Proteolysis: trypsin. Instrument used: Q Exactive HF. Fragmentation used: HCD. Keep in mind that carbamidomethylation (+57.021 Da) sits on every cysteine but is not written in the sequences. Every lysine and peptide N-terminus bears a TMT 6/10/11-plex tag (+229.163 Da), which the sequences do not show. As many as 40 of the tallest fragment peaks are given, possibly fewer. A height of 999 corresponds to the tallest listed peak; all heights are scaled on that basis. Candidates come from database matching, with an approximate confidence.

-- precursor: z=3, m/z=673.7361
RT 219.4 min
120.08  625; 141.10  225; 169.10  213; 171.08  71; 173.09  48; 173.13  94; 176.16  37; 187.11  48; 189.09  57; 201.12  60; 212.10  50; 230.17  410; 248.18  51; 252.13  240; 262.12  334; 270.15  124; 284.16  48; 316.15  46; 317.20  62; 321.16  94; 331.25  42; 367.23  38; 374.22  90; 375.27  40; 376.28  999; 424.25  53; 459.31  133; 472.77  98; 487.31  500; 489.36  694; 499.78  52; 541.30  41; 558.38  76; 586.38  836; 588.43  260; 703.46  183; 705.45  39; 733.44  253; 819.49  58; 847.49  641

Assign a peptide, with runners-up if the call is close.
SGLVFNPATSLDVLK
Probability correct: 99%

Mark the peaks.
[(376.28, "y1"), (586.38, "b4"), (489.36, "y2"), (847.49, "b6"), (120.08, "F immonium"), (487.31, "b3"), (230.17, "cleaved tag"), (262.12, "int FN"), (588.43, "y3"), (733.44, "b5"), (252.13, "int PAT-H2O"), (141.10, "int PA-CO"), (169.10, "int PA"), (703.46, "y4"), (459.31, "a3"), (270.15, "int PAT"), (173.13, "int SL-CO"), (374.22, "b2"), (558.38, "a4"), (171.08, "int TS-H2O"), (317.20, "b1"), (201.12, "int SL"), (819.49, "a6"), (189.09, "int TS"), (212.10, "int NP"), (173.09, "int AT"), (316.15, "int SLD"), (705.45, "a5")]

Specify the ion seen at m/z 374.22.
At m/z 374.22: b2, corresponding to the first 2 residues (SG), charge 1+.